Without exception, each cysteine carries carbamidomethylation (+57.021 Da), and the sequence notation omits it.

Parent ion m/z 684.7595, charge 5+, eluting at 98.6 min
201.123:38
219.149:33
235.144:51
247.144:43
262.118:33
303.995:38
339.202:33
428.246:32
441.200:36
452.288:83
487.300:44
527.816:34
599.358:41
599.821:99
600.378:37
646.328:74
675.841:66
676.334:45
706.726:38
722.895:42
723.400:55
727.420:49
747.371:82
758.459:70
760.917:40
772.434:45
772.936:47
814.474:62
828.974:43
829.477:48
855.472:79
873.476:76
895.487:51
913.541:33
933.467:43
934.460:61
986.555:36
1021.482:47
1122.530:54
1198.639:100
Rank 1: M(+15.99)LEGPHYYTILDSGGIIVAIEHSSHPINVIK (0.60)
Neutral mass: 3418.761 Da
Ions assigned:
m/z 722.895: y13²⁺
m/z 723.400: y13²⁺ isotope
m/z 772.434: y14²⁺
m/z 772.936: y14²⁺ isotope
m/z 828.974: y15²⁺
m/z 829.477: y15²⁺ isotope
m/z 1198.639: y23-NH3²⁺

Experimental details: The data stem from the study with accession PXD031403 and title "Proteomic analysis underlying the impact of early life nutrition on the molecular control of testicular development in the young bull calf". Sampled organism(s): Bos taurus. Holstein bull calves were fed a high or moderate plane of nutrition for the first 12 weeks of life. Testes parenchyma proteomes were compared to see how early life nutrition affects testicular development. Experimental condition: material: testes parenchyma. Proteins were cut into peptides with trypsin. Acquisition: HCD on Q Exactive.